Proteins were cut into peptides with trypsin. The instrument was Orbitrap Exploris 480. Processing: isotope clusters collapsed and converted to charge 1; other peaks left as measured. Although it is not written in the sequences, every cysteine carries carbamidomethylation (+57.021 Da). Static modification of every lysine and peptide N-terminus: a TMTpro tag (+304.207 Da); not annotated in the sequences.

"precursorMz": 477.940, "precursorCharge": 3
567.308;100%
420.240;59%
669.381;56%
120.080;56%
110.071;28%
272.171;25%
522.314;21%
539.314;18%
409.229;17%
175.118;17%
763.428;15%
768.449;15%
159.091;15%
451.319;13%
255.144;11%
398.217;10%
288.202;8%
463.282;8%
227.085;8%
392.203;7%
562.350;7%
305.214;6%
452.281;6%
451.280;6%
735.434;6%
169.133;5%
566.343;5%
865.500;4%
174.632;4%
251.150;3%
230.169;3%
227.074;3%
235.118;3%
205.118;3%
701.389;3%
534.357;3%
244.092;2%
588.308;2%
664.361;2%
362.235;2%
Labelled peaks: 175.118 = y1 +R; 272.171 = y2 +P; 409.229 = y3 +H; 205.118 = y3(2+); 522.314 = y4 +L; 669.381 = y5 +F; 768.449 = y6 +V; 865.500 = y7 +P; 420.240 = b1 +D; 567.308 = b2 +F; 664.361 = b3 +P; 763.428 = b4 +V; 255.144 = y2-NH3; 392.203 = y3-NH3; 539.314 = a2; 735.434 = a4; 235.118 = HP internal; 251.150 = LH internal; 398.217 = FLH internal; 110.071 = immonium H; 120.080 = immonium F; 305.214 = tag ion
Candidate: DFPVFLHPR
Reliability: 0.99
Mods: only the fixed ones | Formula: C63[13C]7H103N15[15N]2O15 | Explained intensity: 82% | Cleavages seen: 8 of 8 | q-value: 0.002